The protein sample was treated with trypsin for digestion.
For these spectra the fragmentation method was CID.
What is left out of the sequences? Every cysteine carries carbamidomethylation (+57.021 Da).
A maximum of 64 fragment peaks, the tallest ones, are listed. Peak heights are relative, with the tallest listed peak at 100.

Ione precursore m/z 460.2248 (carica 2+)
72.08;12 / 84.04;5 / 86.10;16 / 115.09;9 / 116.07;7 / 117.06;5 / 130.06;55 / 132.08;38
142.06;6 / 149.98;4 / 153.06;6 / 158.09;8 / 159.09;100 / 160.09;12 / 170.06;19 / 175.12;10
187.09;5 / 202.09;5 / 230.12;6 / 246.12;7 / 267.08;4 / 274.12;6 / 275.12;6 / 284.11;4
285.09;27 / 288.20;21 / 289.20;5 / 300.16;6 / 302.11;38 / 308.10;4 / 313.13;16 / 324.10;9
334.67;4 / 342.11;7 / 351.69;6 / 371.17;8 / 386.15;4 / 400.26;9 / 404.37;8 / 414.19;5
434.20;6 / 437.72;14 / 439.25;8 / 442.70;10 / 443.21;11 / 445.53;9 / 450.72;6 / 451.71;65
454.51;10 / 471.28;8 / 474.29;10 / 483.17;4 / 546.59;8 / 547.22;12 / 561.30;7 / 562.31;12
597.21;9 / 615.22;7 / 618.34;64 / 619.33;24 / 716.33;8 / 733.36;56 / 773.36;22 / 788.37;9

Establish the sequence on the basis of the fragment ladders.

The neutral mass is 918.435 Da for the 2+ precursor at m/z 460.2248.

Reading the y ions from the C-terminus, with water plus a proton (19.018) as the start:
y1 175.12: +156.10 = R
y2 288.20: +113.08 = L/I
y3 474.29: +186.09 = W
y5 618.34: +144.05 = maybe G + S; order not shown
y6 733.36: +115.02 = D
Remainder from the last y ion to MH+: 186.08 = W

Reading, N- to C-terminus: WD<gap 144.05>WLR (unresolved stretches are given as masses). Mass does not tell L from I, so L stands for either.

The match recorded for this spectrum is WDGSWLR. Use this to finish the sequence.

GS weighs 144.053, for the gap of 144.05.
The peptide's calculated mass is 918.435 Da.

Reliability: 99%
Ions assigned: immonium W = 159.09; precursor-17^2 = 451.71; y_5 = 618.34; y_6 = 733.36; b_2 = 302.11; y_2 = 288.20; immonium L/I = 86.10; y_3 = 474.29; y_1 = 175.12; y_1-17 = 158.09; y_6-17 = 716.33; a_2 = 274.12